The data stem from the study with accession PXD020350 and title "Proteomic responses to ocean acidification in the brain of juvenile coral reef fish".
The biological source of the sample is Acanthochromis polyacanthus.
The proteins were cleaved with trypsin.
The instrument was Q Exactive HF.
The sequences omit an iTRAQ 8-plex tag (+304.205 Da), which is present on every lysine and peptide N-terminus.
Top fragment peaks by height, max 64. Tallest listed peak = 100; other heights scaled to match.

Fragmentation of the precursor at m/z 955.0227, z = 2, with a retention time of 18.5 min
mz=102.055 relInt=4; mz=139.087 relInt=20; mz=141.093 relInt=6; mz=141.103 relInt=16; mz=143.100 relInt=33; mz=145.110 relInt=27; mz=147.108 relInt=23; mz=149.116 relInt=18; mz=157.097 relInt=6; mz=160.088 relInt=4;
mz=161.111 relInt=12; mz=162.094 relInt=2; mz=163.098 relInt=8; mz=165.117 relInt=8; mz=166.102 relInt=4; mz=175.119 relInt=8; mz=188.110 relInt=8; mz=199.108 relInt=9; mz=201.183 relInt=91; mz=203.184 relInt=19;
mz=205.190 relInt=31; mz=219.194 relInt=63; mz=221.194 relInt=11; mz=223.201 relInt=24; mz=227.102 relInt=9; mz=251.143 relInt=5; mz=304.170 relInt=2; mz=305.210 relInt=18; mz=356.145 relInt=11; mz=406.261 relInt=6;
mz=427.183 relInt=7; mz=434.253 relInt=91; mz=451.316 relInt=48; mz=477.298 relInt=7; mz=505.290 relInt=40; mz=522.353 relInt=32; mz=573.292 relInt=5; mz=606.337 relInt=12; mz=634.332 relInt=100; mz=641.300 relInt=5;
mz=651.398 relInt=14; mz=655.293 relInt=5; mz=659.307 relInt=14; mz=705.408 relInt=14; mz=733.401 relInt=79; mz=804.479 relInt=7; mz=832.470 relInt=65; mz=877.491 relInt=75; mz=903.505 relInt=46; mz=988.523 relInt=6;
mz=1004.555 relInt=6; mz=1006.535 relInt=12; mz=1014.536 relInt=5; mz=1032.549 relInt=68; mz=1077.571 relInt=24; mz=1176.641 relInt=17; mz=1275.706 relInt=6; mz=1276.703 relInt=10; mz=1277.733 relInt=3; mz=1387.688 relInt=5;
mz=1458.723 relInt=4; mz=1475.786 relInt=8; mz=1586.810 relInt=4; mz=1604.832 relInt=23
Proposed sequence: EAEVVAEPEEAK
How sure: 0.99
Elemental formula: C69[13C]14H137N19[15N]2O29 | Mass error: +0.4 ppm | Intensity explained: 62% | Neutral mass: 1908.031 Da | Residues the ladder does not order: P8-E9
Fragment matches: 451.316 (y1); 522.353 (y2); 651.398 (y3); 877.491 (y5); 1006.535 (y6); 1077.571 (y7); 1176.641 (y8); 1275.706 (y9); 1475.786 (y11); 434.253 (b1); 505.290 (b2); 634.332 (b3); 733.401 (b4); 832.470 (b5); 903.505 (b6); 1032.549 (b7); 1387.688 (b10); 1458.723 (b11); 988.523 (y6-H2O); 1014.536 (b7-H2O); 406.261 (a1); 477.298 (a2); 606.337 (a3); 705.408 (a4); 804.479 (a5); 1004.555 (a7); 199.108 (int. EP-CO); 227.102 (int. EP); 356.145 (int. EPE); 427.183 (int. AEPE); 102.055 (imm E); 305.210 (whole tag)